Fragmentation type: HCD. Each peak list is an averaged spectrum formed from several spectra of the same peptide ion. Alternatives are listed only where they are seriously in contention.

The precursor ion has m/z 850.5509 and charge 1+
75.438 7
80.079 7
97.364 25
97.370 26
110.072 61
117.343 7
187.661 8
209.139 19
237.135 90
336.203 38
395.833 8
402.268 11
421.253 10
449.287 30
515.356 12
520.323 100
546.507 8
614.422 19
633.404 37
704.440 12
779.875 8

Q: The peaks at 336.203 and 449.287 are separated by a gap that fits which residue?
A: It works out to 113.084, which fits leucine or isoleucine (L/I) (residue mass 113.084).

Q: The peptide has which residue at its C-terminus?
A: Lysine [K].

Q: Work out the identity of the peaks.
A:
mz,ion
110.072,imm H
209.139,a2
237.135,b2
336.203,b3
402.268,y4
449.287,b4
515.356,y5
520.323,b5
614.422,y6
633.404,b6
704.440,b7

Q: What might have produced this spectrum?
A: HVVLAIAK
Posterior probability: 99%

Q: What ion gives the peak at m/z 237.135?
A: Assignment for m/z 237.135: b2, i.e. the first 2 residues (HV), charge 1+.